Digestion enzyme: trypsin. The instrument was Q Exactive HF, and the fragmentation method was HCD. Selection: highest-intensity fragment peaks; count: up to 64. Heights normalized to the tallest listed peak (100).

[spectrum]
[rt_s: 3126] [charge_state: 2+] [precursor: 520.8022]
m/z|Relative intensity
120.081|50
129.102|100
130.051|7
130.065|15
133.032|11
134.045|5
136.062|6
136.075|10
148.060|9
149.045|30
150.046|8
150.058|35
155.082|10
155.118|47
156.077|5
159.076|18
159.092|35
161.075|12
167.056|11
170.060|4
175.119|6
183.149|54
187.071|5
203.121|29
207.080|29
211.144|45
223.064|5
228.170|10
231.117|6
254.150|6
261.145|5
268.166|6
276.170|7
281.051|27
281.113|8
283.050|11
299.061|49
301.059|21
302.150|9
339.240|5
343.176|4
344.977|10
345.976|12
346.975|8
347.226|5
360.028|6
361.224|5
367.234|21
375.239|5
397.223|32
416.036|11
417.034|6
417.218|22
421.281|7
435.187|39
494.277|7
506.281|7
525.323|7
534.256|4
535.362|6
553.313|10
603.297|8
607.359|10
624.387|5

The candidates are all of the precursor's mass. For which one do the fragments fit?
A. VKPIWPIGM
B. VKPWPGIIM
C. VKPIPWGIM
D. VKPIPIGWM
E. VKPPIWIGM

Choice A, VKPIWPIGM. Ion matches (b and y): 7 for A, 2 for B, 5 for C, 4 for D and 5 for E.

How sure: 99%
Fragment matches:
150.058  y1
159.092  immonium W
207.080  y2
211.144  b2-NH3
228.170  b2
268.166  internal PIG
339.240  internal KPI
361.224  b6²⁺
397.223  internal PIW
417.218  y4
421.281  b4-NH3
494.277  internal PIWP
525.323  internal KPIW
603.297  y5
607.359  b5-NH3
624.387  b5